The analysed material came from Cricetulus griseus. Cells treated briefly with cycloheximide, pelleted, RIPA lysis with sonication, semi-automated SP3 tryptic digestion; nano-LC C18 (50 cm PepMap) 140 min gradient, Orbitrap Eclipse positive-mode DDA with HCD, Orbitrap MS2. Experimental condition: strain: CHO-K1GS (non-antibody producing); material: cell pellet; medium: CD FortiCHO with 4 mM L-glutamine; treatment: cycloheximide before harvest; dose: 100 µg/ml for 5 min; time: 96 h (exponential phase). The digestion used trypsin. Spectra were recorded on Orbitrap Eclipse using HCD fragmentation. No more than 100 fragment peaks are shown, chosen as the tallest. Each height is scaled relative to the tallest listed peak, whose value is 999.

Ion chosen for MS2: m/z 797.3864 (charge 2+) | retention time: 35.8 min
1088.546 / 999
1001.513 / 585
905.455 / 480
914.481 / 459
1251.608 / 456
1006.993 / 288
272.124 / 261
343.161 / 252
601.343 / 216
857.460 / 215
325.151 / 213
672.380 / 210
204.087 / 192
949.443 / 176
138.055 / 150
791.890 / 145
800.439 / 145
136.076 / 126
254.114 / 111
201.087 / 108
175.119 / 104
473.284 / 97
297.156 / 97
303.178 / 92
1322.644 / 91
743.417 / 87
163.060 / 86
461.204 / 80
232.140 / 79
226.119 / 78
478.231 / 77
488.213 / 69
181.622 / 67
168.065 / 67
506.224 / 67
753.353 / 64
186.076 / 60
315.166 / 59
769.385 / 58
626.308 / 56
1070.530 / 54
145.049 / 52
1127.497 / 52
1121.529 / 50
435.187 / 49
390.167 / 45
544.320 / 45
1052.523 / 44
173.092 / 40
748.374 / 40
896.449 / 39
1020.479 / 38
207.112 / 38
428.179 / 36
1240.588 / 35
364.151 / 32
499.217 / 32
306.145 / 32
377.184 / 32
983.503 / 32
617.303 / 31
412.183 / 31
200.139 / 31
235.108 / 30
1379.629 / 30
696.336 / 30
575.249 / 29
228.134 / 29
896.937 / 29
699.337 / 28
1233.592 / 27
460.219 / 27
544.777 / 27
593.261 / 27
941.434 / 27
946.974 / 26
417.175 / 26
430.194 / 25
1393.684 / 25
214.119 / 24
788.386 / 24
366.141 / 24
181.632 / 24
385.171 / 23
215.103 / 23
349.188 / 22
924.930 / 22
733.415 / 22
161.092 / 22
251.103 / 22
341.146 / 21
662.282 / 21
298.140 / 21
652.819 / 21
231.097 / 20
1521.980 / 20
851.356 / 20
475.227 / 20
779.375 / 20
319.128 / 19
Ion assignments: 175.12 y1, 232.14 y2, 303.18 y3, 473.28 y5, 544.32 y6, 601.34 y7, 672.38 y8, 743.42 y9, 800.44 y10, 857.46 y11, 914.48 y12, 1001.51 y13, 1088.55 y14, 544.78 y14^2, 1251.61 y15, 626.31 y15^2, 1322.64 y16, 1393.68 y17, 201.09 b2, 272.12 b3, 343.16 b4, 506.22 b5, 593.26 b6, 851.36 b10, 983.50 y13-18, 1070.53 y14-18, 1233.59 y15-18, 617.30 y15-18^2, 652.82 y16-18^2, 254.11 b3-18, 325.15 b4-18, 488.21 b5-18, 575.25 b6-18, 662.28 b7-18, 173.09 a2, 315.17 a4, 478.23 a5, 788.39 p-18^2, 207.11 int. AY-28, 214.12 int. AAA, 235.11 int. AY, 251.10 int. YS, 306.15 int. AAY, 377.18 int. AAAY, 136.08 imm(Y)
Rank 1: EAAAYSSGGGAAGAGLAGR
Match probability: 0.99
Modified residues: none; Formula: C65H104N22O25; Precursor error: +2.5 ppm; Cleavages seen: 16 of 18; From protein: Transcription factor GATA-4 (A0A8C2LNZ2); Organism: Cricetulus griseus; Order taken from the database: E1-A2, G15-L16